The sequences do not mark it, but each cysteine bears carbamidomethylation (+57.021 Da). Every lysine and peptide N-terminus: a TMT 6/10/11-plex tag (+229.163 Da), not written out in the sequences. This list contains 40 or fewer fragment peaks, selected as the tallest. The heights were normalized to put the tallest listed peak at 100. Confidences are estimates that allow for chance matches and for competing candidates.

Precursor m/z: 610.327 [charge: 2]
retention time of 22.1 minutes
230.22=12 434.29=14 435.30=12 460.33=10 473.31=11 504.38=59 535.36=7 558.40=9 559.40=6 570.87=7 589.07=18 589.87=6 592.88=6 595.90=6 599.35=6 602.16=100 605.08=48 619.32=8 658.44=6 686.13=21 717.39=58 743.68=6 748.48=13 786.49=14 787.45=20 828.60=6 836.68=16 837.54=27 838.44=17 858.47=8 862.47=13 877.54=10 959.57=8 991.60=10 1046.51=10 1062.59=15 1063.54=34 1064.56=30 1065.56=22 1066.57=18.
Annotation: 434.29 (y4), 558.40 (b3), 786.49 (b5), 602.16 (prec-NH3 2+)
Best hit: EAQVEATSR
Reliability: 85%
Modified residues: only the fixed ones | Molecular formula: C47[13C]4H87N14[15N]O19 | Theoretical neutral mass: 1218.6407 Da | Explained intensity: 19% | Protein's organism: Homo sapiens | Residues whose order the peaks leave open: E1-Q3, V4-E5, A6-R9

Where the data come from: Origin (species): Homo sapiens. Digestion enzyme: trypsin. Instrument used: Orbitrap Fusion Lumos. Fragmentation used: CID. Fragment tolerance: 0.5 m/z.